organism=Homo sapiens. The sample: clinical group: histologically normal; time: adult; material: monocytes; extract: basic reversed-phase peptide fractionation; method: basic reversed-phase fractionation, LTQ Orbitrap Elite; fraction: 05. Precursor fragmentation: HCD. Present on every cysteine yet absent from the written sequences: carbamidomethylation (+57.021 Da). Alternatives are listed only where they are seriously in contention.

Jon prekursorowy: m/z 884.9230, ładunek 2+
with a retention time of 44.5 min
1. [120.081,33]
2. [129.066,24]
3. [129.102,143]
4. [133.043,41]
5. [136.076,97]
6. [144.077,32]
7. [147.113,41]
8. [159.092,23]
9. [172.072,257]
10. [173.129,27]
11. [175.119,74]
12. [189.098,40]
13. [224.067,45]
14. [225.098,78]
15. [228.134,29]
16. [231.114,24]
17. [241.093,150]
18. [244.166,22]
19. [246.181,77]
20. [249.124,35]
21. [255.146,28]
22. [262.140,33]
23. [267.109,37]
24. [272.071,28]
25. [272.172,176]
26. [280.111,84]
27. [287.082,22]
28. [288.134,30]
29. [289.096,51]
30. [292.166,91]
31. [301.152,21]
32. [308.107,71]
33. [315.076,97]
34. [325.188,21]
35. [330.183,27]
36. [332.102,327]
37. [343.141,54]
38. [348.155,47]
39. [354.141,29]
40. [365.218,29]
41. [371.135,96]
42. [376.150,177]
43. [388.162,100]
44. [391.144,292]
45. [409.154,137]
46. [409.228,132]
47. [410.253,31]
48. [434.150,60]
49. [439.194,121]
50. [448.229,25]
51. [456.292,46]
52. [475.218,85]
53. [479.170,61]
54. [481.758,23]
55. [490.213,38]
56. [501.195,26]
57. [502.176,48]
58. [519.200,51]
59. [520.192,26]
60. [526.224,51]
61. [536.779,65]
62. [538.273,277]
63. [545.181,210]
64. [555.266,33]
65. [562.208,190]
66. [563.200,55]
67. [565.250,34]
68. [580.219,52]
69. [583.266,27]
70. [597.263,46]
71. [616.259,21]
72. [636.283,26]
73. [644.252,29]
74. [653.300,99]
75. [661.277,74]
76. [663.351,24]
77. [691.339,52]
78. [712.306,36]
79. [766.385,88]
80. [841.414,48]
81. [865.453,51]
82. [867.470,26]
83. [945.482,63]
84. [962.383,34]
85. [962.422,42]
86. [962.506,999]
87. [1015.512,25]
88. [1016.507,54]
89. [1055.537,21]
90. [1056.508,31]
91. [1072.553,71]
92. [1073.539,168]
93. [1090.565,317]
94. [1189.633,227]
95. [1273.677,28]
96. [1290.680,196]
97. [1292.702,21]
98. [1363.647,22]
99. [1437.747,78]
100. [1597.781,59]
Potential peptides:
- [Carbamyl]-QCFTVQPVLDEHPR: 99%
Molecular formula: C76H117N23O24S | Precursor mass error: -2.7 ppm | Explained intensity: 62% | Species: Homo sapiens | Precursor neutral mass: 1767.831 Da | Residues whose order the peaks leave open: none
Explained peaks: 962.506 = y8; 332.102 = b2; 1090.565 = y9; 391.144 = internal CFT-H2O; 538.273 = y4; 172.072 = b1; 1189.633 = y10; 1290.680 = y11; 562.208 = b4-H2O; 272.172 = y2; 1073.539 = y9-NH3; 409.154 = internal CFT; 409.228 = y3; 653.300 = y5; 315.076 = b2-NH3; 766.385 = y6; 280.111 = internal CF-CO; 1437.747 = y12; 661.277 = b5-H2O; 175.119 = y1; 308.107 = internal CF; 1072.553 = y9-H2O; 536.779 = y9-H2O++; 945.482 = y8-NH3; 479.170 = b3; 1597.781 = y13; 580.219 = b4; 691.339 = internal PVLDEH; 865.453 = y7; 133.043 = C(cam) immonium; 267.109 = internal EH; 249.124 = internal FT; 120.081 = F immonium; 144.077 = a1; 228.134 = internal VQ; 255.146 = y2-NH3; 231.114 = internal FT-H2O; 481.758 = y8++; 325.188 = internal VQP